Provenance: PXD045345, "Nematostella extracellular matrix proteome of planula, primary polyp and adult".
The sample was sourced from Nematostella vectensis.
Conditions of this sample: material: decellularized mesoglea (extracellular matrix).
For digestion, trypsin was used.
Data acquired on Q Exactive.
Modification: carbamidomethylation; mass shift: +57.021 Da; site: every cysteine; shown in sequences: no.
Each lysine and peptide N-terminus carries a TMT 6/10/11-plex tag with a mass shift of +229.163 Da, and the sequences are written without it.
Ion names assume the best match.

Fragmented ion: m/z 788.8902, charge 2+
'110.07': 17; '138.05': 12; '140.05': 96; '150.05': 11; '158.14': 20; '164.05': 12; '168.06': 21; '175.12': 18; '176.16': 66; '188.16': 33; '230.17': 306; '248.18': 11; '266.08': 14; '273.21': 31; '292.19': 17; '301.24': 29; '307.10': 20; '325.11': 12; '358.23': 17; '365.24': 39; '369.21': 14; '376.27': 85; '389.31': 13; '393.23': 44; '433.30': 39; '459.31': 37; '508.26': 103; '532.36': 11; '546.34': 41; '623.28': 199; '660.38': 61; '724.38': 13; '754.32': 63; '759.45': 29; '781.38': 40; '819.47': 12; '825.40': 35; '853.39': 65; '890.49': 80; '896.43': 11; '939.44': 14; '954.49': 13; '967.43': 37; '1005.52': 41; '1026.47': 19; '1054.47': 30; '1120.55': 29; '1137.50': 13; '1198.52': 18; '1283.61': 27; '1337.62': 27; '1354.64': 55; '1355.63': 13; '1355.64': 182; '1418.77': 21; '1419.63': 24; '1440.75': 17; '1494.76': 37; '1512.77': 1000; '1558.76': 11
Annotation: intact tag = 230.17, b3 = 623.28, b2 = 508.26, y1 = 376.27, y6-CH4SO = 890.49, b5 = 853.39, b4 = 754.32, y4-CH4SO = 660.38, b1 = 393.23, y7-CH4SO = 1005.52, y3-CH4SO = 546.34, a1 = 365.24, b6 = 967.43, y2-CH4SO = 459.31, a5 = 825.40, b7 = 1054.47, y5-CH4SO = 759.45, y8-CH4SO = 1120.55, a7 = 1026.47, a6 = 939.44, y6 = 954.49, b8-CH4SO = 1137.50, y4 = 724.38
Assignment: YDDMVNSM[Oxidation]K
Confidence: almost certain
Explained intensity: 41%; Backbone bonds with an ion: 8 of 8; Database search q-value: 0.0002; Source protein: 14-3-3 domain-containing protein (NEMVEDRAFT_v1g104509, A7S4S2); Location: 20-28; Taxon: Nematostella vectensis; Measured neutral mass: 1575.766 Da